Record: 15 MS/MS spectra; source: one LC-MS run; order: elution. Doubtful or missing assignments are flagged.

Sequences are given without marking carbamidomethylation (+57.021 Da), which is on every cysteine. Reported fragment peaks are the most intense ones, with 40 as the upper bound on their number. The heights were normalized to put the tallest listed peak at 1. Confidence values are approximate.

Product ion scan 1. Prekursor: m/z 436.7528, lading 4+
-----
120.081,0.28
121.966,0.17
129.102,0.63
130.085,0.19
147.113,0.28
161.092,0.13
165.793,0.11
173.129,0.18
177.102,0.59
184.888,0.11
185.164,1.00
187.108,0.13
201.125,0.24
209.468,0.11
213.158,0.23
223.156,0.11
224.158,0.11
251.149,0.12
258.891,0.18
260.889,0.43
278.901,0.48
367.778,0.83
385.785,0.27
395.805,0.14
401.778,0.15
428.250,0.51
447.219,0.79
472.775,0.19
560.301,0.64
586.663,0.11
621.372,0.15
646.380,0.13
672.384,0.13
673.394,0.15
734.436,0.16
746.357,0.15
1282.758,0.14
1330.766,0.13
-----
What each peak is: {"y1-H2O": 129.102, "y1-NH3": 130.085, "y1": 147.113, "a2": 185.164, "b2": 213.158, "y4": 447.219, "y5": 560.301, "y12 2+": 672.384, "y6": 673.394}
Best match: LVTSKGDKELLIGNEK (90%)
Monoisotopic mass: 1742.9778 Da; Precursor error: +2.4 ppm; Intensity explained: 38%; Neutral mass: 1742.982 Da; Order not fixed by the main ion series: L1-V2, T3-S4, K5-L10, G13-E15

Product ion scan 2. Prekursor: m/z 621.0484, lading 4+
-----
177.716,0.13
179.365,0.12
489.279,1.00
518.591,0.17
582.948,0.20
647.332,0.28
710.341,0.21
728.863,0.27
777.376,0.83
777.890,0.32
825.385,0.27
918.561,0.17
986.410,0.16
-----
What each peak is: {"y8 2+": 489.279, "y13 3+": 518.591, "y11 2+": 647.332, "y12 2+": 728.863, "y13 2+": 777.376}
Best match: MSPPLEASDPYSNDPMRHPALR (60%)
Neutral mass: 2480.164 Da

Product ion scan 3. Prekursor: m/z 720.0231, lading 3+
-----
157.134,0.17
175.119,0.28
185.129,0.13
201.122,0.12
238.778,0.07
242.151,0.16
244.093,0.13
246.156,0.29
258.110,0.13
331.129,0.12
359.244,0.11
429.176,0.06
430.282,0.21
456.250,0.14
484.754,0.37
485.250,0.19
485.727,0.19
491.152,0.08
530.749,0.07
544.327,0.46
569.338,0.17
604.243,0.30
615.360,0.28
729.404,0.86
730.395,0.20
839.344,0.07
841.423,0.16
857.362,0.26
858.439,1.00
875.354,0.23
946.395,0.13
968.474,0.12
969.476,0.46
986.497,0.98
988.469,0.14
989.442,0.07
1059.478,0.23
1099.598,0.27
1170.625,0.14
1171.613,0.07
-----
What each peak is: {"int(LA-CO)": 157.134, "y1": 175.119, "int(LA)": 185.129, "b2": 201.122, "int(IQ)": 242.151, "int(DQ)": 244.093, "y2": 246.156, "int(QE)": 258.110, "y3": 359.244, "int(ENAN)": 429.176, "y4": 430.282, "y9-H2O 2+": 484.754, "y9-NH3 2+": 485.250, "y5": 544.327, "b5": 604.243, "y6": 615.360, "y7": 729.404, "y8-NH3": 841.423, "b8-H2O": 857.362, "y8": 858.439, "b8": 875.354, "y9-H2O": 968.474, "y9-NH3": 969.476, "y9": 986.497, "b10": 1059.478, "y10": 1099.598, "y11": 1170.625}
Best match: ISDQCPSSLAIQENANALAR (99%)
Monoisotopic mass: 2157.0484 Da; Precursor error: -0.4 ppm; Intensity explained: 84%; From protein: Fructose-bisphosphate aldolase B (Aldob, P00884); Taxon: Rattus norvegicus; Neutral mass: 2157.047 Da; Order not fixed by the main ion series: I1-S2, D3-C5, P6-S8

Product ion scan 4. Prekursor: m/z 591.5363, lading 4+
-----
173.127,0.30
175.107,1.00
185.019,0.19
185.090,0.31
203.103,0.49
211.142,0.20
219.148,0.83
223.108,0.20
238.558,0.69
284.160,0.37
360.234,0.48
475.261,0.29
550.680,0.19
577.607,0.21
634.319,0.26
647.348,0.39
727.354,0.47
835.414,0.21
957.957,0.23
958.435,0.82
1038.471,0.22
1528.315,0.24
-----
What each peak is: {"a2": 175.107, "b2-H2O": 185.090, "b2": 203.103, "b3-H2O": 284.160, "y3": 360.234, "y4": 475.261, "y11 2+": 634.319, "y6": 647.348, "y13 2+": 727.354, "y17 2+": 957.957}
Best match: TTVFSCTLGEKFDETTADGRK (90%)
Monoisotopic mass: 2362.1111 Da; Precursor error: +2.1 ppm; Intensity explained: 50%; From protein: Fatty acid-binding protein 5 (Fabp5, P55053); Taxon: Rattus norvegicus; Neutral mass: 2362.116 Da; Order not fixed by the main ion series: V3-F4, S5-L8, G9-E10, K11-T15, T16-A17, G19-K21

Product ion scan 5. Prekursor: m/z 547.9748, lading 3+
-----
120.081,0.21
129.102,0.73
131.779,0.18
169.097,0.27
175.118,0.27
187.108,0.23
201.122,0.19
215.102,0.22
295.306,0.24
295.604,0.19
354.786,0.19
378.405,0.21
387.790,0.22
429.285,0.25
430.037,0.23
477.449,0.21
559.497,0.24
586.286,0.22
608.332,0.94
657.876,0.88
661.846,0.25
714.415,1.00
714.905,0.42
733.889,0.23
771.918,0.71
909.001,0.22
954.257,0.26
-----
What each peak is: {"imm(F)": 120.081, "int(PA)": 169.097, "y1": 175.118, "a2": 187.108, "b2": 215.102, "y11 2+": 608.332, "y12 2+": 657.876, "y13 2+": 714.415, "y14 2+": 771.918}
Best match: VDLVFRPNSGLPATR (90%)
Monoisotopic mass: 1640.8998 Da; Precursor error: +1.7 ppm; Intensity explained: 50%; Neutral mass: 1640.903 Da; Order not fixed by the main ion series: F5-T14

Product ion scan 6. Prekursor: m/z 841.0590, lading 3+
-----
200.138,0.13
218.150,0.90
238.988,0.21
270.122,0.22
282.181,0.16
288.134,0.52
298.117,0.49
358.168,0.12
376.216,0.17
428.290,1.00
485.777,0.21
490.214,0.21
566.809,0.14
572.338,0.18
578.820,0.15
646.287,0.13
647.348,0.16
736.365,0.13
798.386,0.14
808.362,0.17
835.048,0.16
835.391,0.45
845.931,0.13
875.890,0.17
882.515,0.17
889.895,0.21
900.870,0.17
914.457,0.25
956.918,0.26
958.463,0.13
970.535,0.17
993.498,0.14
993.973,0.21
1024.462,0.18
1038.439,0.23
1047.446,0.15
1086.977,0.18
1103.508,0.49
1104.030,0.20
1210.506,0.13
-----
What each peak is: {"y2": 218.150, "int(PIA)": 282.181, "a2": 288.134, "b2-H2O": 298.117, "y4": 428.290, "y8 2+": 485.777, "y9 2+": 578.820, "y10 2+": 647.348, "precursor-H2O 3+": 835.048, "precursor-NH3 3+": 835.391, "y14 2+": 845.931, "b15-NH3 2+": 900.870, "y15 2+": 914.457, "b16-H2O 2+": 956.918, "y8": 970.535, "y17 2+": 993.498, "b17-H2O 2+": 1038.439, "b17 2+": 1047.446, "b18-H2O 2+": 1086.977, "y19 2+": 1103.508, "b11-H2O": 1210.506}
Best match: EWGYASHNGPEHWHELYPIAK (90%)
Monoisotopic mass: 2520.1611 Da; Precursor error: -2.3 ppm; Intensity explained: 67%; From protein: Carbonic anhydrase 3 (Ca3, P14141); Taxon: Rattus norvegicus; Neutral mass: 2520.155 Da; Order not fixed by the main ion series: E1-W2, G3-Y4, A5-S6, N8-E11, H14-Y17, P18-I19, A20-K21

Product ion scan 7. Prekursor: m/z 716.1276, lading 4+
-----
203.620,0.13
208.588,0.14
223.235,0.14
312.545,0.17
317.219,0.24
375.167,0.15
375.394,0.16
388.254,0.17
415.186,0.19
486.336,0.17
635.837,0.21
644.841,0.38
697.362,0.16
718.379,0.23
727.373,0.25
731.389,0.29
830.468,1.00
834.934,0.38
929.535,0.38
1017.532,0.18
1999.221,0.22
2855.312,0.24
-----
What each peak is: {"y3": 317.219, "y4": 388.254, "b12-H2O 2+": 644.841, "b13-H2O 2+": 718.379, "b13 2+": 727.373, "y7": 731.389, "y8": 830.468, "b15 2+": 834.934, "y9": 929.535}
Best match: GKPIHHFISTSTFSQYTVVDDIAVAK (90%)
Monoisotopic mass: 2860.4759 Da; Precursor error: +1.9 ppm; Intensity explained: 60%; Neutral mass: 2860.481 Da; Order not fixed by the main ion series: G1-F13, S14-Q15, Y16-T17, D20-I22, V24-K26

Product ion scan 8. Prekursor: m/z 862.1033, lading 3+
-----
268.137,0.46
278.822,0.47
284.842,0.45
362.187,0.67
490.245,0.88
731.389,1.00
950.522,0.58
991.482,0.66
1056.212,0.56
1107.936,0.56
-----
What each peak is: {"b3": 362.187, "b4": 490.245, "b6": 731.389, "y9": 950.522, "y19 2+": 991.482}
Best match: [Gln->pyro-Glu]-QHLQIQSSQSSLNEAITDFAAGKK (60%)
Neutral mass: 2583.288 Da

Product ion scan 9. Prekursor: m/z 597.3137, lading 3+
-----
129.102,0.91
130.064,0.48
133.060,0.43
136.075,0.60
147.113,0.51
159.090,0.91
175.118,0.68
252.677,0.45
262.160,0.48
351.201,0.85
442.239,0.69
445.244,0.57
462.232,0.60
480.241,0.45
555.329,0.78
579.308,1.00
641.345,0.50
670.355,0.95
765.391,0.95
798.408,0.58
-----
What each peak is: {"y1-H2O": 129.102, "y1": 147.113, "imm(W)": 159.090, "y3": 351.201, "b4": 442.239, "y4-H2O": 462.232, "y4": 480.241, "b5": 555.329, "y5": 579.308, "b6": 670.355, "y6": 765.391, "b7": 798.408}
Best match: RLDGIDQNLWVEFGK (99%)
Monoisotopic mass: 1788.9159 Da; Precursor error: +1.9 ppm; Intensity explained: 69%; Neutral mass: 1788.919 Da; Order not fixed by the main ion series: R1-G4, N8-L9, F13-G14

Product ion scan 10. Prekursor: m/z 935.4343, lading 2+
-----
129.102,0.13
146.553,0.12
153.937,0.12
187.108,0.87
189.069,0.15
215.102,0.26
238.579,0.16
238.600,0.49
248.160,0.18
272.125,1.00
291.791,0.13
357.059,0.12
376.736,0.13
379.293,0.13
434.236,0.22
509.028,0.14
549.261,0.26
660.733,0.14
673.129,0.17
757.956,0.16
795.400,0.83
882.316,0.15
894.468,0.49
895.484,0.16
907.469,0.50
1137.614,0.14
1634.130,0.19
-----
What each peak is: {"y1-H2O": 129.102, "a2": 187.108, "int(GM)": 189.069, "b2": 215.102, "y2": 248.160, "b3": 272.125, "y3": 434.236, "y4": 549.261, "y6": 795.400, "y7": 894.468}
Best match: DVGMDESEIVFVDWTK (90%)
Monoisotopic mass: 1868.8502 Da; Precursor error: +2.0 ppm; Intensity explained: 58%; From protein: Alpha-1-acid glycoprotein (Orm1, P02764); Taxon: Rattus norvegicus; Neutral mass: 1868.854 Da; Order not fixed by the main ion series: D1-V2, M4-I9, F11-V12, T15-K16

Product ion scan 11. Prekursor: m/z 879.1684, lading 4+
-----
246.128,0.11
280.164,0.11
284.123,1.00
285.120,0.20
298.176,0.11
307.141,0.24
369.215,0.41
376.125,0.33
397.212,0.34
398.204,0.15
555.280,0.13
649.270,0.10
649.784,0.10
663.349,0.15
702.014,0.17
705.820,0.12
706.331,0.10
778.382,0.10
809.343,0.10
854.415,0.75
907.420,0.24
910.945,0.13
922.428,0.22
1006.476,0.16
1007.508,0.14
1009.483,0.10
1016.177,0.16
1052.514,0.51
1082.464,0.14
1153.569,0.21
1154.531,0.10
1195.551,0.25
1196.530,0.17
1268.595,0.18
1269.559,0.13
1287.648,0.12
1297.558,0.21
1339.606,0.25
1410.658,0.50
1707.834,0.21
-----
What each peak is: {"int(LPS-H2O)": 280.164, "int(PAD)": 284.123, "int(LPS)": 298.176, "y2": 307.141, "int(PSIA)": 369.215, "b3": 376.125, "int(PSIAAD)": 555.280, "b11 2+": 649.270, "y5": 663.349, "y19 3+": 702.014, "b12 2+": 705.820, "y6": 778.382, "y15 2+": 854.415, "y7": 907.420, "y16 2+": 910.945, "y8": 1006.476, "b19 2+": 1052.514, "y9": 1153.569, "y10": 1268.595, "a11": 1269.559, "b11": 1297.558, "y11": 1339.606, "b12": 1410.658, "y15": 1707.834}
Best match: SQCLAEIEHDNIPADLPSIAADFVEDKEVCK (90%)
Monoisotopic mass: 3512.6440 Da; Precursor error: +0.2 ppm; Intensity explained: 72%; From protein: Albumin (Alb, P02770); Taxon: Rattus norvegicus; Neutral mass: 3512.644 Da; Order not fixed by the main ion series: S1-C3, L4-N11, P13-D15, P17-I19, K27-V29, C30-K31

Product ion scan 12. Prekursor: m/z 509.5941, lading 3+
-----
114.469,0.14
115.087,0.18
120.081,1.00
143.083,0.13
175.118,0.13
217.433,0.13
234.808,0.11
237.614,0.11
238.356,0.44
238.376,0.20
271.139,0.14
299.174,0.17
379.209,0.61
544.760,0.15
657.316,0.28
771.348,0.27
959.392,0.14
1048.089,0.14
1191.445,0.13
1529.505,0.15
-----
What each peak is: {"a2": 115.087, "imm(F)": 120.081, "b2": 143.083, "y1": 175.118, "b3": 271.139, "y3": 379.209, "y5": 657.316, "y6": 771.348}
Best match: AAQVAMIANFMGFR (90%)
Monoisotopic mass: 1525.7534 Da; Precursor error: +4.6 ppm; Intensity explained: 58%; From protein: Angiotensinogen (Agt, P01015); Taxon: Rattus norvegicus; Neutral mass: 1525.760 Da; Order not fixed by the main ion series: V4-A8, F10-M11, G12-F13

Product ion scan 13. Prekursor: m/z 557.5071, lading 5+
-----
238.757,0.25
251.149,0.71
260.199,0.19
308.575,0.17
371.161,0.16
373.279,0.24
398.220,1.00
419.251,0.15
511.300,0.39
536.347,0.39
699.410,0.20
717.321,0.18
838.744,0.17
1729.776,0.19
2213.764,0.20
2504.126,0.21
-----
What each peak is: {"b2": 251.149, "y2": 260.199, "y3": 373.279, "b3": 398.220, "b4": 511.300, "y4": 536.347, "y5": 699.410}
Best match: IHFLLNEDALKDAKDLTFYYLIK (90%)
Monoisotopic mass: 2782.4946 Da; Precursor error: +1.6 ppm; Intensity explained: 65%; Neutral mass: 2782.499 Da; Order not fixed by the main ion series: I1-H2, L5-F18, I22-K23

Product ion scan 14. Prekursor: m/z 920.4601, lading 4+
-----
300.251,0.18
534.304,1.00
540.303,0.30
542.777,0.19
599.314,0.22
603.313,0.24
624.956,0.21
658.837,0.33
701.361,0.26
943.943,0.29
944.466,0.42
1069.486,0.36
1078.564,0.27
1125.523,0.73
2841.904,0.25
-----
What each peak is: {"y4": 534.304, "y10-H2O 2+": 599.314, "b11 2+": 658.837, "y12 2+": 701.361, "y17 2+": 943.943, "y9": 1078.564, "y20 2+": 1125.523}
Best match: TIQELDRFANQILSYGAELDADHPGFKDPVYR (60%)
Neutral mass: 3677.811 Da

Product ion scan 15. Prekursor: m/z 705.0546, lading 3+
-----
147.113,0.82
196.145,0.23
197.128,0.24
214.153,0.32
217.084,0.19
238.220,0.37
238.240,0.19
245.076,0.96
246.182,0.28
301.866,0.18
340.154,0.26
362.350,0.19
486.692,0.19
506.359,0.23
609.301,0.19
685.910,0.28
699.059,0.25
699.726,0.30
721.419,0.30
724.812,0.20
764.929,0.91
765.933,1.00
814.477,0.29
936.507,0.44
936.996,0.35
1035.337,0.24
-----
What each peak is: {"y1": 147.113, "a2": 214.153, "int(DE-CO)": 217.084, "int(DE)": 245.076, "y2": 246.182, "b3-NH3": 340.154, "y13 2+": 685.910, "precursor-H2O 3+": 699.059, "y14 2+": 721.419, "y15 2+": 764.929, "y16 2+": 814.477, "y18 2+": 936.507}
Best match: QLDEVSASIDALREVVAAVK (90%)
Monoisotopic mass: 2112.1426 Da; Precursor error: -0.3 ppm; Intensity explained: 56%; From protein: 2-Hydroxyacid oxidase 2 (Hao2, Q07523); Taxon: Rattus norvegicus; Neutral mass: 2112.142 Da; Order not fixed by the main ion series: Q1-L2, D3-E4, S8-A18

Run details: The sample comes from Rattus norvegicus. Sample conditions: treatment: vehicle (DMSO); dose: 0 µM (1% DMSO); time: 24 h. Proteins were cut into peptides with trypsin. The instrument used was Q Exactive.